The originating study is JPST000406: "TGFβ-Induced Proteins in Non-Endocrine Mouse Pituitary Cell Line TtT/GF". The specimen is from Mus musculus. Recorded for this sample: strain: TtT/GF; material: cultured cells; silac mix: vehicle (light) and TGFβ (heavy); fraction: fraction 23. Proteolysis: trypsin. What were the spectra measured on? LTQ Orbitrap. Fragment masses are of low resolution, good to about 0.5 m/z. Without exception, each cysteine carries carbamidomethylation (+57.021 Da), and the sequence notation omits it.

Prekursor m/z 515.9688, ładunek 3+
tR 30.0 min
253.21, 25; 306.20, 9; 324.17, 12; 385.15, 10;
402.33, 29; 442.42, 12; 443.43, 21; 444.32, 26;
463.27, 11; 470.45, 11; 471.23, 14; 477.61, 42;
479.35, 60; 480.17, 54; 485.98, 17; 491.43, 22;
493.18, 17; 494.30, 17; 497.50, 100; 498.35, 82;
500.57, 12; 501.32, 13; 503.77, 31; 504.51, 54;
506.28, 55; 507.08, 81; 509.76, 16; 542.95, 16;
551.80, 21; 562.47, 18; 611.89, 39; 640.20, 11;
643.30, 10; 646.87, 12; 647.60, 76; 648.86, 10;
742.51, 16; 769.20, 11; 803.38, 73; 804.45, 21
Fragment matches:
y4: 444.32
y8++: 463.27
y10++: 562.47
y11++: 611.89
y12++: 647.60
y13+++: 477.61
b2: 253.21
b3: 324.17
b9++: 471.23
b10++: 551.80
b12++: 648.86
b3-H2O: 306.20
b10-H2O++: 542.95
Top candidate: DHAVVVGVYR(+6)PPPK(+6)
P(correct): 99%
Mods: a heavy SILAC label on R10 and a heavy SILAC label on K14
Chemical formula: C59[13C]12H112N20O18
Share of listed intensity explained: 27%
Bond coverage: 8 of 13
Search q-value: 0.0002
Measured neutral mass: 1544.885 Da
Order not shown by the fragments: G7-Y9, P13-K14